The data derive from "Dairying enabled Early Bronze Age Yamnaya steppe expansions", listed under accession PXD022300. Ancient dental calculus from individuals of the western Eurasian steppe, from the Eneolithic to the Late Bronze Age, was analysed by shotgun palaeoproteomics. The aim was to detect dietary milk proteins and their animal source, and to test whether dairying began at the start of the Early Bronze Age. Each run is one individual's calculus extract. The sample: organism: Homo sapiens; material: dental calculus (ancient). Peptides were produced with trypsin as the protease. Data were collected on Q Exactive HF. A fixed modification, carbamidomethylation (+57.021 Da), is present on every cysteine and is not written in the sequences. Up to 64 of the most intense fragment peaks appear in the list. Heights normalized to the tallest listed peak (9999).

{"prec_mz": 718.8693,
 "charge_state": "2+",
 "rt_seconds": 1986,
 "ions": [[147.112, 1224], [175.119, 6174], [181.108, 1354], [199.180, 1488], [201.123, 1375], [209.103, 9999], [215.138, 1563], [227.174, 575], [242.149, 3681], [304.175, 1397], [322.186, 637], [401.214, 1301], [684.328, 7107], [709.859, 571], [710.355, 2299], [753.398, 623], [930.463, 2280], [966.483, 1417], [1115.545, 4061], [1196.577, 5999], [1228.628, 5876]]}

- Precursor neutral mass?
  1435.724 Da, where the mass equals 2 times (m/z − 1.00728).

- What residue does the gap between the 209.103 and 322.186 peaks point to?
  The residue mass of leucine or isoleucine (L/I) is 113.084, which matches the gap of 113.083.

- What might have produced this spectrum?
  HAINAFVPGEPER
Assignment confidence: 0.99

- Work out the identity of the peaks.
  175.119 y1 | 181.108 a2 | 209.103 b2 | 304.175 b3-H2O | 322.186 b3 | 401.214 y3 | 684.328 y6 | 709.859 precursor-H2O^2 | 710.355 precursor-NH3^2 | 753.398 b7 | 930.463 y8 | 1115.545 y10 | 1228.628 y11

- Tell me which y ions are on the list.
  y1, y3, y6, y8, y10 and y11.

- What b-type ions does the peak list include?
  b2, b3 and b7.